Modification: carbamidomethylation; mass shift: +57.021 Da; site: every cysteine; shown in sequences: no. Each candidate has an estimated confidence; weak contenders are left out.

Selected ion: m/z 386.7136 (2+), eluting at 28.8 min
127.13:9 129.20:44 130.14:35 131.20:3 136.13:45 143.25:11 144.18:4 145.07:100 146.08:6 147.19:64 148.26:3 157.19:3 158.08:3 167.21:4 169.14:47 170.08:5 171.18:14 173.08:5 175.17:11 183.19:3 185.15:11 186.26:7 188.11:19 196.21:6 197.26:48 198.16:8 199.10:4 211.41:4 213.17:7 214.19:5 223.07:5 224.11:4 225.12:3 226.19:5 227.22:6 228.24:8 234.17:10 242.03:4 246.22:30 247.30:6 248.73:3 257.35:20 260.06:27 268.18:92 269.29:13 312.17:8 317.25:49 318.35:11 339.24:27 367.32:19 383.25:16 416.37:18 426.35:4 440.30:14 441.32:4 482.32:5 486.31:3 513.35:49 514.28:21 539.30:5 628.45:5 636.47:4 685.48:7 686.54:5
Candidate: SGDPVAVK
Probability: 99%
Modifications: none
Precursor mass error: -0.0 ppm
Share of listed intensity explained: 46%
Bond coverage: 7 of 7
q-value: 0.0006
Order not fixed by the main ion series: none
Peak annotations: 145.07 b2, 147.19 y1, 317.25 y3, 513.35 y5, 129.20 y1-H2O, 246.22 y2, 339.24 b4-H2O, 260.06 b3, 514.28 y5 13C, 257.35 y5++, 416.37 y4, 127.13 b2-H2O, 228.24 y2-H2O, 685.48 y7, 628.45 y6, 242.03 b3-H2O

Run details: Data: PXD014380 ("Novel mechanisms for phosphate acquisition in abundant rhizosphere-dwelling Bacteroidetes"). The sample was prepared from Flavobacterium sp. 316. Experimental condition: strain: DSM2064 (UW101); treatment: phosphate deplete; dose: 50 µM KH2PO4; medium: Minimal A medium with glucose. Enzyme: trypsin. The mass spectrometer was Orbitrap Fusion ETD. Fragment masses are of low resolution, good to about 0.5 m/z.